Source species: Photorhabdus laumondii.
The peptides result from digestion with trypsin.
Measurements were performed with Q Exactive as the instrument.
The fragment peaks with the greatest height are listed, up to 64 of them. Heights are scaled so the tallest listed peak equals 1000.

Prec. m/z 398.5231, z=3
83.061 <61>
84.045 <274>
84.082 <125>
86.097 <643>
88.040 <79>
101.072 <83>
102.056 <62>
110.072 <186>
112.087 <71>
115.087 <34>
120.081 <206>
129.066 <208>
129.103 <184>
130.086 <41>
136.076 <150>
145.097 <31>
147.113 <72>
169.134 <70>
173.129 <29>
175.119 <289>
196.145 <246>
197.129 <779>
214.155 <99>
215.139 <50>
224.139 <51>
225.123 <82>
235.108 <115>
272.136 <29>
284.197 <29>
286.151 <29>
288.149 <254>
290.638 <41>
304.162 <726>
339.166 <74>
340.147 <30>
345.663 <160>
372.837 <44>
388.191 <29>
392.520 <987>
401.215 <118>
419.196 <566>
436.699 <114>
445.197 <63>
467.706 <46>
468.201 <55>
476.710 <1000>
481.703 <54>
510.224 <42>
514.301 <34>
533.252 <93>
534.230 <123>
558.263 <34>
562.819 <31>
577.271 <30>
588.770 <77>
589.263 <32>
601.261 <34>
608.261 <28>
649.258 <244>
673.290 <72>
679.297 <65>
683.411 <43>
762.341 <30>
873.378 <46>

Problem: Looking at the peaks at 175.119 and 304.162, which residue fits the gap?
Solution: Gap: 129.043 | Match: glutamate (E) | Residue mass: 129.043

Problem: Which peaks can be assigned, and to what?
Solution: 175.119 = y1, 304.162 = y2, 288.149 = y4(2+), 345.663 = y5(2+), 476.710 = y7(2+), 533.252 = y8(2+), 388.191 = b6(2+), 510.224 = b8(2+), 286.151 = y2-H2O, 558.263 = y4-NH3, 673.290 = y5-NH3, 467.706 = y7-H2O(2+), 468.201 = y7-NH3(2+), 224.139 = b2-H2O, 225.123 = b2-NH3, 339.166 = b3-H2O, 340.147 = b3-NH3, 601.261 = b5-H2O, 873.378 = b7-NH3, 436.699 = b7-H2O(2+), 101.072 = a1, 214.155 = a2, 392.520 = precursor-H2O(3+), 272.136 = internal-DR, 534.230 = internal-DFDR, 84.045 = imm. E-H2O, 86.097 = imm. L/I, 88.040 = imm. D, 102.056 = imm. E, 112.087 = imm. R-NH3, 120.081 = imm. F

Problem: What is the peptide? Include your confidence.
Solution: QIDFDRDER
Confidence: firm
Could also be: -

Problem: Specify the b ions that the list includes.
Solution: b6 and b8.